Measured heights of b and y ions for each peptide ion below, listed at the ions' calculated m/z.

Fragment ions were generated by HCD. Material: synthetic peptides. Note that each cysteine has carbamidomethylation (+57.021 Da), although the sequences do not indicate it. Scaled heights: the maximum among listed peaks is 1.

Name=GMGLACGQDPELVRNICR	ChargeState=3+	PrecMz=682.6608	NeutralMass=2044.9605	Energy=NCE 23
mz | Relative intensity | label
189.069 | 0.050 | b2+
246.091 | 0.160 | b3+
359.175 | 0.130 | b4+
430.212 | 0.110 | b5+
578.816 | 0.360 | y9++
590.242 | 0.050 | b6+
636.330 | 0.090 | y10++
700.359 | 0.060 | y11++
728.870 | 0.510 | y12++
808.885 | 0.830 | y13++
844.404 | 1.000 | y14++
890.349 | 0.040 | b9+
900.946 | 0.040 | y15++
929.457 | 0.260 | y16++
END

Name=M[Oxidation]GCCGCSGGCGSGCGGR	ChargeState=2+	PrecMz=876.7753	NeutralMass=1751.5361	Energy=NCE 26
mz | Relative intensity | label
175.119 | 0.160 | y1+
232.140 | 0.170 | y2+
289.162 | 0.260 | y3+
365.095 | 0.470 | b3+
506.214 | 0.430 | y5+
525.125 | 0.120 | b4+
593.246 | 0.250 | y6+
650.267 | 0.480 | y7+
742.178 | 0.230 | b6+
774.747 | 0.280 | y15++
810.298 | 0.490 | y8+
867.320 | 0.380 | y9+
886.231 | 0.120 | b8+
924.341 | 0.860 | y10+
1011.373 | 1.000 | y11+
1171.404 | 0.400 | y12+
1228.425 | 0.800 | y13+
1388.456 | 0.480 | y14+
1464.389 | 0.150 | b14+
1578.432 | 0.120 | b16+
END

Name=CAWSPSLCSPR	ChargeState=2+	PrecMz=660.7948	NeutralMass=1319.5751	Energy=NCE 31
mz | Relative intensity | label
175.119 | 0.050 | y1+
232.075 | 0.550 | b2+
272.172 | 0.050 | y2+
359.204 | 0.050 | y3+
408.705 | 0.120 | y7++
418.154 | 0.320 | b3+
505.186 | 0.150 | b4+
519.234 | 0.080 | y4+
632.318 | 0.060 | y5+
719.350 | 0.110 | y6+
816.403 | 1.000 | y7+
903.435 | 0.610 | y8+
1089.515 | 0.380 | y9+
END

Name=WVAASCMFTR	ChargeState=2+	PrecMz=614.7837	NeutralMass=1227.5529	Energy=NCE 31
mz | Relative intensity | label
175.119 | 0.030 | y1+
276.167 | 0.020 | y2+
286.155 | 0.190 | b2+
357.192 | 0.070 | b3+
423.235 | 0.020 | y3+
554.276 | 0.040 | y4+
714.306 | 0.060 | y5+
801.338 | 0.170 | y6+
872.375 | 0.220 | y7+
943.412 | 1.000 | y8+
1042.481 | 0.130 | y9+
END

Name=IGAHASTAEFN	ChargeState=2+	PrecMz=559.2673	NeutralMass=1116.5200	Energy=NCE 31
mz | Relative intensity | label
133.061 | 0.890 | y1+
171.113 | 0.040 | b2+
280.129 | 0.520 | y2+
355.185 | 0.020 | b8++
379.209 | 0.080 | b4+
409.172 | 0.010 | y3+
419.706 | 0.100 | b9++
450.246 | 0.160 | b5+
493.241 | 0.020 | b10++
537.278 | 0.090 | b6+
638.326 | 0.100 | b7+
668.289 | 0.010 | y6+
709.363 | 0.250 | b8+
838.405 | 1.000 | b9+
985.474 | 0.270 | b10+
END

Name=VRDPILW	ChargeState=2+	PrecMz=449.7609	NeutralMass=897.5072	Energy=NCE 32
mz | Relative intensity | label
205.097 | 0.830 | y1+
256.177 | 0.080 | b2+
318.181 | 0.270 | y2+
371.204 | 0.290 | b3+
468.257 | 0.170 | b4+
581.341 | 1.000 | b5+
694.425 | 0.800 | b6+
END

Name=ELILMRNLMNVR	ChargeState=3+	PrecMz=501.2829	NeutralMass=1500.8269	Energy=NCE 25
mz | Relative intensity | label
175.119 | 0.030 | y1+
243.134 | 0.140 | b2+
356.218 | 0.020 | b3+
388.230 | 0.100 | y3+
451.753 | 0.180 | y7++
492.289 | 0.010 | b8++
517.273 | 0.630 | y8++
519.271 | 0.160 | y4+
573.815 | 1.000 | y9++
630.357 | 0.640 | y10++
632.355 | 0.020 | y5+
686.899 | 0.030 | y11++
746.398 | 0.020 | y6+
870.487 | 0.010 | b7+
END

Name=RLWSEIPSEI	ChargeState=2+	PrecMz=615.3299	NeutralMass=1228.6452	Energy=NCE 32
mz | Relative intensity | label
132.102 | 0.120 | y1+
261.145 | 0.050 | y2+
348.177 | 0.050 | y3+
445.229 | 0.410 | y4+
456.272 | 0.090 | b3+
543.304 | 0.030 | b4+
558.313 | 0.020 | y5+
672.346 | 0.990 | b5+
785.430 | 1.000 | b6+
969.515 | 0.190 | b8+
1098.558 | 0.220 | b9+
END

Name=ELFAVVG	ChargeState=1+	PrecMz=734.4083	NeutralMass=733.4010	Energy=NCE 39
mz | Relative intensity | label
175.108 | 0.130 | y2+
243.134 | 0.920 | b2+
274.176 | 0.030 | y3+
390.202 | 1.000 | b3+
461.239 | 0.620 | b4+
560.308 | 0.110 | b5+
END

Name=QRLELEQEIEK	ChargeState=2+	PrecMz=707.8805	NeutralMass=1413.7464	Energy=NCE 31
mz | Relative intensity | label
147.113 | 0.330 | y1+
276.155 | 0.340 | y2+
285.167 | 0.080 | b2+
385.214 | 0.070 | b6++
389.239 | 0.180 | y3+
398.251 | 0.010 | b3+
449.243 | 0.150 | b7++
513.764 | 0.210 | b8++
518.282 | 0.080 | y4+
527.294 | 0.140 | b4+
570.306 | 0.040 | b9++
634.828 | 0.010 | b10++
640.378 | 0.120 | b5+
643.851 | 0.010 | y10++
646.341 | 0.070 | y5+
769.420 | 0.390 | b6+
775.383 | 0.040 | y6+
888.467 | 0.050 | y7+
897.479 | 0.250 | b7+
1017.510 | 0.040 | y8+
1026.521 | 1.000 | b8+
1130.594 | 0.060 | y9+
1139.605 | 0.310 | b9+
1268.648 | 0.320 | b10+
END

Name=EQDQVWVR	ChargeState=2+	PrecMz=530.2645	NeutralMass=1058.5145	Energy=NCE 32
mz | Relative intensity | label
175.119 | 0.330 | y1+
258.108 | 0.050 | b2+
274.187 | 0.310 | y2+
460.267 | 1.000 | y3+
559.335 | 0.420 | y4+
687.394 | 0.220 | y5+
802.421 | 0.540 | y6+
930.479 | 0.010 | y7+
END

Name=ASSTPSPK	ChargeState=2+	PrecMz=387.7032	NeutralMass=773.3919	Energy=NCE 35
mz | Relative intensity | label
147.113 | 0.420 | y1+
159.076 | 0.370 | b2+
214.629 | 0.120 | y4++
244.166 | 1.000 | y2+
331.198 | 0.220 | y3+
428.250 | 0.690 | y4+
529.298 | 0.170 | y5+
616.330 | 0.310 | y6+
703.362 | 0.250 | y7+
END

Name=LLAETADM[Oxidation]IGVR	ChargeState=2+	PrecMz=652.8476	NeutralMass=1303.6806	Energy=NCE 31
mz | Relative intensity | label
175.119 | 0.080 | y1+
227.175 | 1.000 | b2+
298.213 | 0.090 | b3+
331.209 | 0.100 | y3+
389.200 | 0.010 | y7++
427.255 | 0.030 | b4+
439.724 | 0.040 | y8++
444.293 | 0.030 | y4+
539.763 | 0.040 | y10++
591.328 | 0.070 | y5+
599.340 | 0.030 | b6+
706.355 | 0.300 | y6+
777.392 | 0.140 | y7+
878.440 | 0.250 | y8+
1007.483 | 0.160 | y9+
1078.520 | 0.710 | y10+
1191.604 | 0.030 | y11+
END